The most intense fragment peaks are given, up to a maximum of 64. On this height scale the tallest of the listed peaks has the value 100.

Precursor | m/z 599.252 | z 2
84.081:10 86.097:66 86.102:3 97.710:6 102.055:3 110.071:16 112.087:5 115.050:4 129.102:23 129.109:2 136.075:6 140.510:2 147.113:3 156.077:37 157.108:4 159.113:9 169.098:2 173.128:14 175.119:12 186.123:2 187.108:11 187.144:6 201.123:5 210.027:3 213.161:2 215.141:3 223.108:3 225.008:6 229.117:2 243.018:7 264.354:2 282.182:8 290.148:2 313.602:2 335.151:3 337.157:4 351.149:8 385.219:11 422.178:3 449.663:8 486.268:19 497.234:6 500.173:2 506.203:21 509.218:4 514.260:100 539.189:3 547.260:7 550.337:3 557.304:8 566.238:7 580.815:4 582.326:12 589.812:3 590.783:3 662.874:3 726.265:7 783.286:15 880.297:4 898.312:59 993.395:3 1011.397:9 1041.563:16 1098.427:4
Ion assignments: 175.119 y1, 335.151 y2, 422.178 y3, 509.218 y4, 566.238 y5, 726.265 y6, 783.286 y7, 898.312 y8, 449.663 y8++, 1011.397 y9, 506.203 y9++, 1098.427 y10, 187.108 b2, 157.108 y1-H2O, 880.297 y8-H2O, 993.395 y9-H2O, 169.098 b2-H2O, 282.182 b3-H2O, 159.113 a2, 86.097 Imm-L/I, 112.087 Imm-R-NH3
Proposed peptides:
* VSIN[+0.9840]GC[+57.0215]GSSC[+57.0215]R | 99%
PTMs: deamidation on N4, carbamidomethylation on C6 and carbamidomethylation on C10
Monoisotopic mass: 1196.4914 Da
Cleavages seen: 10 of 10
Source protein: Keratin, type II cytoskeletal 75 (KRT75, O95678)

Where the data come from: The study's record names Homo sapiens and Mus musculus. The peptides result from digestion with trypsin. Instrument used: Q Exactive.